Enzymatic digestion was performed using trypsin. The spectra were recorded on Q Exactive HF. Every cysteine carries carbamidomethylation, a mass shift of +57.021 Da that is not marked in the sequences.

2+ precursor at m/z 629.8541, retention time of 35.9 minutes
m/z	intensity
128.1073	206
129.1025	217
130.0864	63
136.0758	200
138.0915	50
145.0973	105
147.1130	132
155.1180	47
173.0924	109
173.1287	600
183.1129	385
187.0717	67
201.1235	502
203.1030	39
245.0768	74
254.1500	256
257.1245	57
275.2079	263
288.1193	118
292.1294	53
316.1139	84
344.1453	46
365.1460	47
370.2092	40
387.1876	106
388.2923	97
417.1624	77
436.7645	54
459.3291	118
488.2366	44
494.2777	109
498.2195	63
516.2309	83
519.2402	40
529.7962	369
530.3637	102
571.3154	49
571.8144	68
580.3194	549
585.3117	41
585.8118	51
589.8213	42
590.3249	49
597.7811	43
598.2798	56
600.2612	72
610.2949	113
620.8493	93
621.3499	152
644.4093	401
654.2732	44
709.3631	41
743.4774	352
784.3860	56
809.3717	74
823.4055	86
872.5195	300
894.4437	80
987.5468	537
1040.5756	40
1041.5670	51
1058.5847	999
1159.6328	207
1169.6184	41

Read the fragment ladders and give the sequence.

Precursor m/z 629.8541, charge 2+, neutral mass 1257.694 Da.

From a start of water plus a proton (19.018), the y ions read from the C-terminal end:
y1 147.1130: +128.0952 = K
y2 275.2079: +128.0949 = K
y3 388.2923: +113.0844 = L/I
y4 459.3291: +71.0368 = A
y5 530.3637: +71.0346 = A
y6 644.4093: +114.0456 = N
y7 743.4774: +99.0681 = V
y8 872.5195: +129.0421 = E
y9 987.5468: +115.0273 = D
y10 1058.5847: +71.0379 = A
y11 1159.6328: +101.0481 = T
From the last y ion to the whole peptide (MH+): 99.07 = V

b ladder, read from the N-terminal end, beginning with a proton (1.007):
b2 201.1235: +200.1162 = a gap (could be L/I + S, or T + V, in either order)
b ion 387.1876: +186.0641 = a gap (could be W, or A + D, or E + G, in either order)
b ion 516.2309: +129.0433 = E

VTADEVNAAIKK, calculated mass 1257.693 Da, is the peptide that was matched. The masses do not tell L from I, so that choice is not read from the ladders.

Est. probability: 0.99
Matched peaks: 147.1130 = y(1) | 275.2079 = y(2) | 388.2923 = y(3) | 459.3291 = y(4) | 530.3637 = y(5) | 644.4093 = y(6) | 743.4774 = y(7) | 872.5195 = y(8) | 436.7645 = y(8)++ | 987.5468 = y(9) | 494.2777 = y(9)++ | 1058.5847 = y(10) | 529.7962 = y(10)++ | 1159.6328 = y(11) | 580.3194 = y(11)++ | 201.1235 = b(2) | 387.1876 = b(4) | 516.2309 = b(5) | 129.1025 = y(1)-H2O | 130.0864 = y(1)-NH3 | 1040.5756 = y(10)-H2O | 1041.5670 = y(10)-NH3 | 571.3154 = y(11)-H2O++ | 183.1129 = b(2)-H2O | 254.1500 = b(3)-H2O | 498.2195 = b(5)-H2O | 173.1287 = a(2) | 488.2366 = a(5) | 620.8493 = parent-H2O++ | 145.0973 = int. TA-CO | 173.0924 = int. TA | 187.0717 = int. AD | 245.0768 = int. DE | 257.1245 = int. NAA | 288.1193 = int. TAD | 316.1139 = int. ADE | 344.1453 = int. DEV | 370.2092 = int. NAAI | 417.1624 = int. TADE | 571.8144 = y(11)-H2O++ 13C